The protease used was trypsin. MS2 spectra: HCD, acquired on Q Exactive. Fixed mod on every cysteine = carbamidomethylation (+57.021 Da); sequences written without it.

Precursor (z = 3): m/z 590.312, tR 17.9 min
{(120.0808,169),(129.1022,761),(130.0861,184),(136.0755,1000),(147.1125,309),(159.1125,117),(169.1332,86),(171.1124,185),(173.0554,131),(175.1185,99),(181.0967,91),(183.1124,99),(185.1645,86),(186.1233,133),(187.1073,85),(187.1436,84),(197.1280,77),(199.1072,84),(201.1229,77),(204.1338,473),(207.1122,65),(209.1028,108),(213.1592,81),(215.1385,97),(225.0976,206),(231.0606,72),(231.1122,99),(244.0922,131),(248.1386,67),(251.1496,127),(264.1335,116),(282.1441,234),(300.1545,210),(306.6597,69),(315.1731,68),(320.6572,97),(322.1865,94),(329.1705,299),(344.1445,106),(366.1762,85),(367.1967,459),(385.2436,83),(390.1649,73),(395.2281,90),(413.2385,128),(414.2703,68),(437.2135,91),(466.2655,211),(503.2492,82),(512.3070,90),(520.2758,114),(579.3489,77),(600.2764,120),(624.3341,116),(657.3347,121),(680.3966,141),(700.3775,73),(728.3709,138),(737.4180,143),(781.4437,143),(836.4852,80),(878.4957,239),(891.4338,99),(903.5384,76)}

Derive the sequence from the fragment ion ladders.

At charge 3+, a precursor m/z of 590.312 gives a neutral mass of 1767.914 Da.

Take water plus a proton (19.018) as the start and read the y series from the C-terminus:
y1 147.1125: +128.0947 = K
y2 204.1338: +57.0213 = G
y3 367.1967: +163.0629 = Y
y4 466.2655: +99.0688 = V
y5 579.3489: +113.0834 = L/I
y6 680.3966: +101.0477 = T
y7 781.4437: +101.0471 = T
y8 878.4957: +97.0520 = P
From: last y ion; to: whole peptide (MH+); difference: 890.43 = an unresolved gap

Reading from the N-terminal end, the b series starts at a proton (1.007):
b(n) 520.2758: +519.2685 = an unresolved gap
b(n) 657.3347: +137.0589 = H
b(n) 728.3709: +71.0362 = A
b(n) 891.4338: +163.0629 = Y

These singly charged ions give only part of the sequence: (519.2685 Da)HAYPTTLVYGK. I and L are not distinguished.

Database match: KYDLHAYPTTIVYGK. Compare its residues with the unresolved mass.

Gap 519.2685 -> KYDL (519.269)
Whole peptide: calculated 1767.920 Da, measured 1767.914.

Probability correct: 0.99
Fragment annotation:
m/z 136.08: imm Y
m/z 129.10: y_1-H2O
m/z 204.13: y_2
m/z 367.20: y_3
m/z 147.11: y_1
m/z 329.17: b_5++
m/z 878.50: y_8
m/z 282.14: int PTT-H2O
m/z 466.27: y_4
m/z 300.15: int PTT
m/z 171.11: int PT-CO
m/z 130.09: y_1-NH3
m/z 781.44: y_7
m/z 680.40: y_6
m/z 728.37: b_6
m/z 186.12: y_2-H2O
m/z 413.24: int PTTI
m/z 251.15: int LH
m/z 657.33: b_5
m/z 520.28: b_4
m/z 209.10: int HA
m/z 891.43: b_7
m/z 320.66: b_5-NH3++
m/z 215.14: int TI
m/z 322.19: int LHA
m/z 437.21: b_7-H2O++
m/z 181.10: int PT-H2O
m/z 512.31: int PTTIV
m/z 185.16: int IV-CO
m/z 366.18: int DLH
m/z 187.11: y_2-NH3
m/z 199.11: int PT
m/z 187.14: int TI-CO
m/z 503.25: b_4-NH3
m/z 213.16: int IV
m/z 579.35: y_5
m/z 197.13: int TI-H2O
m/z 390.16: b_3-NH3
m/z 700.38: a_6